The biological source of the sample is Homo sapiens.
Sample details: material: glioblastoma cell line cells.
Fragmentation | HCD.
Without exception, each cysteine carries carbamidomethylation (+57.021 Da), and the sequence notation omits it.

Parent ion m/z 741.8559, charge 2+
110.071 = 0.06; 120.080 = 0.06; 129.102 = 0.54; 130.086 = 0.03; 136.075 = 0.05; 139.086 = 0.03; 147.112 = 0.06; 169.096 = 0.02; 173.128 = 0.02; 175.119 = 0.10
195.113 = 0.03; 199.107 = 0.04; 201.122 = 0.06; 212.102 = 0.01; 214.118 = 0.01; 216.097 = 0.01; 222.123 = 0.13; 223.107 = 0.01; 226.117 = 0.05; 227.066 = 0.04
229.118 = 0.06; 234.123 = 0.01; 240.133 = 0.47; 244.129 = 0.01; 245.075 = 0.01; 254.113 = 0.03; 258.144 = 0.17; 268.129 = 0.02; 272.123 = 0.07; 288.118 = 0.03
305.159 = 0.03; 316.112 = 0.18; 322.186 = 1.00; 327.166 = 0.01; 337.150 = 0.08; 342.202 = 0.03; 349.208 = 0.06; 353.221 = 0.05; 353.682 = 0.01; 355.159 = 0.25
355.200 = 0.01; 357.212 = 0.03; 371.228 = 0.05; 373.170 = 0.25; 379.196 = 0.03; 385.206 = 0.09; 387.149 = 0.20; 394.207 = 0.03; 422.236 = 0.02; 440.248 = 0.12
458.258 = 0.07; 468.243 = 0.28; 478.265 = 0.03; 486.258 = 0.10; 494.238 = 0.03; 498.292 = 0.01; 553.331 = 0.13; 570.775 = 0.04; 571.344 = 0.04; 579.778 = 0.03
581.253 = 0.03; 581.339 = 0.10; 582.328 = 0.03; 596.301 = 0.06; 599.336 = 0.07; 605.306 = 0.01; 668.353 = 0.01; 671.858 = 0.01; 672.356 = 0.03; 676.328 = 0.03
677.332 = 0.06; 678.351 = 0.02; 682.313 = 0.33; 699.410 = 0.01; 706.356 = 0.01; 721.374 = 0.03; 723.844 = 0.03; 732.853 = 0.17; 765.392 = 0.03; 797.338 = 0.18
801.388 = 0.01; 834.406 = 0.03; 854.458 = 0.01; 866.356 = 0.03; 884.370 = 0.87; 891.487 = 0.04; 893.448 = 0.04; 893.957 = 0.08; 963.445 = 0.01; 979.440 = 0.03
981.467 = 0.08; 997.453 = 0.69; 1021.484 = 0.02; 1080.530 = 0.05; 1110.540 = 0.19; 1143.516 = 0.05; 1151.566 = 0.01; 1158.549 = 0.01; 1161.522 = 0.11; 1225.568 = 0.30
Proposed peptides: {"EKDIISDTSGDFR": "99%"}
PTMs: none | Calculated monoisotopic mass: 1481.6998 Da | Precursor error: -1.7 ppm | Matched intensity: 65% | Precursor neutral mass: 1481.697 Da | Order taken from the database: T8-S9, G10-D11
Annotated peaks:
120.080,immonium F
173.128,int IS-CO
175.119,y1+
201.122,int IS
229.118,int DI
240.133,b2-H2O+
244.129,int KD
258.144,b2+
305.159,y2-NH3+
322.186,y2+
342.202,int DII
355.159,b3-H2O+
357.212,int KDI
373.170,b3+
458.258,a4+
468.243,b4-H2O+
486.258,b4+
494.238,y4+
571.344,a5+
599.336,b5+
668.353,b6-H2O+
677.332,y12++
682.313,y6+
732.853,precursor-H2O++
797.338,y7+
801.388,b7+
866.356,y8-H2O+
884.370,y8+
979.440,y9-H2O+
997.453,y9+
1110.540,y10+
1143.516,b11-H2O+
1161.522,b11+
1225.568,y11+